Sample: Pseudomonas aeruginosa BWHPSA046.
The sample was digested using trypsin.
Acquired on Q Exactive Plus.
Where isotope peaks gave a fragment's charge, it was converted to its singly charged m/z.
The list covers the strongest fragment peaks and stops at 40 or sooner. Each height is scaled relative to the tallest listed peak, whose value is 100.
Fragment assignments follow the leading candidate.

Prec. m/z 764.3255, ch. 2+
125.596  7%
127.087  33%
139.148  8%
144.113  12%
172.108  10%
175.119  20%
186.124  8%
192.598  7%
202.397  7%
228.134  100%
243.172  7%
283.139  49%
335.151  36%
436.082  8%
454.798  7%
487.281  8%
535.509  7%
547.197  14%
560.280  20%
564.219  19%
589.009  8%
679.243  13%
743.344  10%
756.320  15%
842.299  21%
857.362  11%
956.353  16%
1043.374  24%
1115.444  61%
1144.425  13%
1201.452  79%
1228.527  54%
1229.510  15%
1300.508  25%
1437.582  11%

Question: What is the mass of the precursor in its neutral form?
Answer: Take the m/z, subtract 1.00728, multiply what remains by 2, and you get 1526.636 Da.

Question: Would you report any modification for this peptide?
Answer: Yes. Mods: carbamidomethylation on C12.

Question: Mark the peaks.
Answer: 175.119: y1, 228.134: b2, 335.151: y2, 547.197: y4-NH3, 564.219: y4, 679.243: y5, 842.299: y6, 956.353: y7, 1043.374: y8, 1144.425: y9, 1201.452: y10, 1300.508: y11

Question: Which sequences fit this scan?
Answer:
- INVGTSNYDNDC(+57.02)R (secure, 99%)

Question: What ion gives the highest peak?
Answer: The peak at m/z 228.134 belongs to b2, i.e. the first 2 residues (IN), charge 1+.